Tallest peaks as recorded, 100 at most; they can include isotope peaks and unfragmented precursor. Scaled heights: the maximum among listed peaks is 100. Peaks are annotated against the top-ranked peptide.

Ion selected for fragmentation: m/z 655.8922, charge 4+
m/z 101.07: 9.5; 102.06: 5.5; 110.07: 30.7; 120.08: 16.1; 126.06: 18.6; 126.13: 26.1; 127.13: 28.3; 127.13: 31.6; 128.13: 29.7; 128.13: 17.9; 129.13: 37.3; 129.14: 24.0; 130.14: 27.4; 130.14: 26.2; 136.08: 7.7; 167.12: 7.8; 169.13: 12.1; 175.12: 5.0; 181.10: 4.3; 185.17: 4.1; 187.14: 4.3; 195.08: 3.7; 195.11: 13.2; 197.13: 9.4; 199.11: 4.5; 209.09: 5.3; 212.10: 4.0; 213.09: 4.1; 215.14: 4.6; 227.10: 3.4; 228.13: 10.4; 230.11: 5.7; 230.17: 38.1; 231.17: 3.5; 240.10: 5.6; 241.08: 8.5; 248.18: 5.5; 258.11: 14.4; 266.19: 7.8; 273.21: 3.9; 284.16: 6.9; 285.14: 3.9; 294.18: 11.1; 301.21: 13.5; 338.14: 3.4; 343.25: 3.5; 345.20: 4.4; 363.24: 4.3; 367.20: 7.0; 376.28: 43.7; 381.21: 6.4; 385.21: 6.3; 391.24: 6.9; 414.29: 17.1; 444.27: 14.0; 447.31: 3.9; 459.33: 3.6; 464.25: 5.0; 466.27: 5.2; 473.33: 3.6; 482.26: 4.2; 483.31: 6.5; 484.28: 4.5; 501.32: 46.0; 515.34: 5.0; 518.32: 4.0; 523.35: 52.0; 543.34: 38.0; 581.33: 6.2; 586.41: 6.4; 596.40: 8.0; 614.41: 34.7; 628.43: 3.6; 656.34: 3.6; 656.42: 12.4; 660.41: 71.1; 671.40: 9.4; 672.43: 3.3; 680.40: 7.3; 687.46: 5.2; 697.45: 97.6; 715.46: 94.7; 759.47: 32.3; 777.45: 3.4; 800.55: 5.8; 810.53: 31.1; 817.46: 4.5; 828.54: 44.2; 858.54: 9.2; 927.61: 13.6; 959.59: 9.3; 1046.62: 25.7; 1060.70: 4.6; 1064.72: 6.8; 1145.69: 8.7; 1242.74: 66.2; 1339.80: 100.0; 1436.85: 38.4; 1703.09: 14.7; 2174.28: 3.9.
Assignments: 1339.80 -> y(10); 697.45 -> b(5)-H2O; 715.46 -> b(5); 660.41 -> y(3); 1242.74 -> y(9); 523.35 -> y(2); 501.32 -> b(3); 828.54 -> b(6); 376.28 -> y(1); 1436.85 -> y(11); 230.17 -> intact tag; 129.13 -> tag reporter; 614.41 -> b(4); 759.47 -> y(4); 127.13 -> tag reporter; 810.53 -> b(6)-H2O; 110.07 -> Imm-H; 128.13 -> tag reporter; 127.13 -> tag reporter; 130.14 -> tag reporter; 130.14 -> tag reporter; 126.13 -> tag reporter; 1046.62 -> y(7); 129.14 -> tag reporter; 128.13 -> tag reporter; 414.29 -> b(2); 120.08 -> Imm-F; 258.11 -> internal QE; 927.61 -> b(7); 301.21 -> b(1); 195.11 -> internal PP; 169.13 -> internal PV-CO; 294.18 -> internal PPV; 228.13 -> internal VQ; 101.07 -> Imm-Q; 197.13 -> internal PV; 959.59 -> y(6); 858.54 -> y(5); 1145.69 -> y(8); 596.40 -> b(4)-H2O; 167.12 -> internal PP-CO; 391.24 -> internal PPPV; 284.16 -> internal PVS; 483.31 -> b(3)-H2O; 381.21 -> internal PPVS; 586.41 -> a(4); 385.21 -> internal PVST; 581.33 -> internal PPVSTV; 800.55 -> a(6); 230.11 -> internal QE-CO; 240.10 -> internal QE-H2O; 102.06 -> Imm-E; 209.09 -> internal EP-H2O; 687.46 -> a(5); 215.14 -> internal IT; 484.28 -> internal PVSTV; 199.11 -> internal EP-CO; 187.14 -> internal IT-CO; 482.26 -> internal PPVST; 273.21 -> a(1); 285.14 -> internal HF; 473.33 -> a(3); 231.17 -> intact tag M+1; 227.10 -> internal EP
Match: [TMT6plex]-ALSITLVQEPPPVSTVVHFK[TMT6plex] (confident)
Modified residues: a TMT 6/10/11-plex tag on the N-terminus and a TMT 6/10/11-plex tag on K20; Molecular formula: C117[13C]8H204N26[15N]2O32; Monoisotopic mass: 2619.5406 Da; Bond coverage: 18 of 19; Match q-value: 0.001; Measured neutral mass: 2619.540 Da

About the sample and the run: The sample is from Homo sapiens. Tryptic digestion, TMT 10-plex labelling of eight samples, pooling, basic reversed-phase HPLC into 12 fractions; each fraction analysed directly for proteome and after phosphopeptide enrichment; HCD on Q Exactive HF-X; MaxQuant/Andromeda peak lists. Sample details: strain: iPSC line with NKX2-1 GFP and SFTPC tdTomato reporters; material: iPSC-derived alveolar epithelial type 2 cells; genotype: doxycycline-inducible KRAS G12D in AAVS1; extract: whole proteome; tmt mix: doxycycline vs vehicle. Proteins were digested with trypsin. The instrument used was Q Exactive HF-X. Peaks come from MaxQuant's processed lists, in which most multiply charged fragments are given as 1+.